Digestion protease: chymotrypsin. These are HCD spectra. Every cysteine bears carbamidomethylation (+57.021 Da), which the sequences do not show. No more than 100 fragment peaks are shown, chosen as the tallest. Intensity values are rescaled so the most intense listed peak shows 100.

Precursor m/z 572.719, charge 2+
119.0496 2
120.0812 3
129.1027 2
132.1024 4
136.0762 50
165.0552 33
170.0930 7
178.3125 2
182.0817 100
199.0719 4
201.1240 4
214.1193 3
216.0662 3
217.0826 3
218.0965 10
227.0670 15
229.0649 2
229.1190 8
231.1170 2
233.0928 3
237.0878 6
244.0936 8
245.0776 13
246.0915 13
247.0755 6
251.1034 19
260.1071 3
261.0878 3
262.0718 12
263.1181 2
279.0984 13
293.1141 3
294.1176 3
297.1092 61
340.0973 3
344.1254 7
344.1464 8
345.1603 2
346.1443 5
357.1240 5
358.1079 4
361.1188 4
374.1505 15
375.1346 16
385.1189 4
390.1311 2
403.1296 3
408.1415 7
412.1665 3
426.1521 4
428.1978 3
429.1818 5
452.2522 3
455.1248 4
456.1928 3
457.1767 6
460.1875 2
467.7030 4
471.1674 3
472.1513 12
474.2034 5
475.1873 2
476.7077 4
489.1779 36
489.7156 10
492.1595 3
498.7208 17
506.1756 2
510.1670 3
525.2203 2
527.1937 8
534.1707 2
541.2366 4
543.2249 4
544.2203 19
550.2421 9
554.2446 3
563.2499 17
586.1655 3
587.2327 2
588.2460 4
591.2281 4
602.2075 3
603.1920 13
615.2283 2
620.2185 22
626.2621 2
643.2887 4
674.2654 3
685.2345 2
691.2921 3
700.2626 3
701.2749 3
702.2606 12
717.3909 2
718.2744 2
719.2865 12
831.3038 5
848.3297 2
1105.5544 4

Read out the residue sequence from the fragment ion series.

The precursor ion (m/z 572.719, charge 2+) has a neutral mass of 1143.423 Da.

Take water plus a proton (19.018) as the start and read the y series from the C-terminus:
y1 182.0817: +163.0639 = Y
y2 297.1092: +115.0275 = D
y3 426.1521: +129.0429 = E
y4 525.2203: +99.0682 = V
From the last y ion up to MH+: 619.21 = residues not identified by this step

b ions in order from the N-terminus, measured from a proton (1.007):
b2 246.0915: +245.0842 = a gap that could be M + N
b3 374.1505: +128.0590 = Q
b4 489.1779: +115.0274 = D
b5 620.2185: +131.0406 = M
b6 719.2865: +99.0680 = V
b7 848.3297: +129.0432 = E
Whole peptide (MH+, less water) minus the last b ion: 278.09 = a gap that could be D + Y, or F + M, or M + M(+15.99)

Result: <245.0842>QDMVEDY, incomplete where a mass is shown.

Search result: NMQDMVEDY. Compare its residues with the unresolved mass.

245.0842 = NM (calculated 245.083)
Whole peptide: calculated 1143.421 Da, measured 1143.423.

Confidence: 99%
What each peak is:
136.0762 imm(Y)
182.0817 y1
201.1240 int(VE-28)
217.0826 int(ED-28)
218.0965 a2
227.0670 int(ED-18)
229.0649 b2-17
229.1190 int(VE)
231.1170 int(MV)
244.0936 int(QD)
245.0776 int(ED)
246.0915 b2
247.0755 int(DM)
260.1071 int(MQ)
279.0984 y2-18
297.1092 y2
344.1464 int(VED)
346.1443 int(DMV)
357.1240 b3-17
374.1505 b3
375.1346 int(MQD)
408.1415 y3-18
426.1521 y3
471.1674 b4-18
472.1513 b4-17
474.2034 int(QDMV)
475.1873 int(DMVE)
489.1779 b4
506.1756 int(MQDM)
525.2203 y4
602.2075 b5-18
603.1920 b5-17
620.2185 b5
691.2921 a6
701.2749 b6-18
702.2606 b6-17
719.2865 b6
831.3038 b7-17
848.3297 b7